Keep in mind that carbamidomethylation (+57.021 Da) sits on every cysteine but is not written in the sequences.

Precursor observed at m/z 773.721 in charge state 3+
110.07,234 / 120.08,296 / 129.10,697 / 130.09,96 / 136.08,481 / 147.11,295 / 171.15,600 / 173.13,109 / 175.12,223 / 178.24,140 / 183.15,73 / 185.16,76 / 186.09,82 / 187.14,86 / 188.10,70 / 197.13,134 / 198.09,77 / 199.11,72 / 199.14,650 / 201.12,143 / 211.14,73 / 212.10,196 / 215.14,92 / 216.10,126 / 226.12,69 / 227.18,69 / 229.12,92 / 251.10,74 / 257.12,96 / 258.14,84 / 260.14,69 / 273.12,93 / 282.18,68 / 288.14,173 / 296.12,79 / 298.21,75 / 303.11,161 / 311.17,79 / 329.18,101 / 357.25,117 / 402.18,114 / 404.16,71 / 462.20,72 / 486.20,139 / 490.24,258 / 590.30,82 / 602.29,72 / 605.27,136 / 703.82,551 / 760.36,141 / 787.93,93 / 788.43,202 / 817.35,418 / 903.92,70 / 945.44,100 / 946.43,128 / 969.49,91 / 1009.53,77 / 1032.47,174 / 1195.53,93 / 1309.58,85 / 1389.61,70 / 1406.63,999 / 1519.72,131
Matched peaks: 175.12 y1 +R | 490.24 y3 +WE | 605.27 y4 +D | 817.35 y6 +PD | 945.44 y7 +K | 1032.47 y8 +S | 1195.53 y9 +Y | 1309.58 y10 +N | 1406.63 y11 +P | 703.82 y11^2+ | 1519.72 y12 +I | 760.36 y12^2+ | 903.92 y15^2+ +GMV | 199.14 b2 +VV | 298.21 b3 +V | 1389.61 y11-NH3 | 171.15 a2 | 173.13 internal VT-CO | 183.15 internal IP-CO | 188.10 internal TN-CO | 198.09 internal TN-H2O | 201.12 internal VT | 211.14 internal IP | 212.10 internal PN | 216.10 internal TN | 251.10 internal YS | 273.12 internal TNG | 288.14 internal GMV | 303.11 internal NGM | 402.18 internal NGMV | 404.16 internal TNGM | 462.20 internal PNYS | 590.30 internal PNYSK | 136.08 imm. Y
Best hit: VVVTNGMVIPNYSKPDDWER
Posterior probability: 99%
Molecular formula: C103H159N27O32S
Calculated mass: 2318.1365 Da
Intensity explained: 63%
Source protein: Urocanate hydratase (hutU, A0A2A6EE48)
Position in protein: 176-195
Protein's organism: Prevotella intermedia
Order not fixed by the main ion series: T4-N5, G6-V8, P15-D16, W18-E19

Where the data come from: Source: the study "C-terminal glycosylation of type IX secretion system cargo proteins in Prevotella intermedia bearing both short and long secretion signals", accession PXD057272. Origin (species): Prevotella intermedia ATCC 25611 = DSM 20706. Sample details: strain: ATCC 25611; medium: brain-heart infusion and tryptic soy broth with hemin, vitamin K and cysteine; time: 24 h growth. Digested with trypsin. MS instrument: Orbitrap Fusion Lumos.